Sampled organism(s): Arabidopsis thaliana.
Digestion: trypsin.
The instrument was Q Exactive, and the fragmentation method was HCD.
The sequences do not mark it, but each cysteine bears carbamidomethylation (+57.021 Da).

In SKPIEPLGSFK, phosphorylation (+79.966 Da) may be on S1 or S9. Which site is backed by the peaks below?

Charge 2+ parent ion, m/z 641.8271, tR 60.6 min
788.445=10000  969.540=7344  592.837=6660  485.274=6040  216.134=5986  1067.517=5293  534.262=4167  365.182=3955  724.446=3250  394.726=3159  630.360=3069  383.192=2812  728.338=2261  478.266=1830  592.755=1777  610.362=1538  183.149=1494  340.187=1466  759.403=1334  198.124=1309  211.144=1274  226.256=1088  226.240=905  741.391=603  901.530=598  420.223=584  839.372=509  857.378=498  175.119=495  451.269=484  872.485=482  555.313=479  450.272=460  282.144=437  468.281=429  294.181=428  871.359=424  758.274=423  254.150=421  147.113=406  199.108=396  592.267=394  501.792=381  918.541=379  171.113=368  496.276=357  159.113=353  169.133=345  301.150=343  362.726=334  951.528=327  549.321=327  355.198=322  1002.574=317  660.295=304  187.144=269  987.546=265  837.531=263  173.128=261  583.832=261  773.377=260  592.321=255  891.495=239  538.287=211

S9 is the site: SKPIEPLGS(+79.97)FK. Evidence: b2 at 216.134, y9++ at 534.262 and y9 at 1067.517. Fits S9. Does not fit S1.

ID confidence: very strong, 99%
Peak assignments:
147.11  y1
171.11  internal-LG
183.15  internal-PI-CO
198.12  b2-H2O
199.11  b2-NH3
211.14  internal-PI
216.13  b2
294.18  y2
340.19  internal-PIE
420.22  y4-H3PO4
468.28  internal-KPIE
485.27  y9-H3PO4++
534.26  y9++
538.29  b5-NH3
549.32  y10-H3PO4++
555.31  b5
592.84  precursor-H3PO4++
630.36  y6-H3PO4
728.34  y6
759.40  y7-H3PO4
839.37  y7-H2O
857.38  y7
872.49  y8-H3PO4
891.50  b9-H3PO4
969.54  y9-H3PO4
1067.52  y9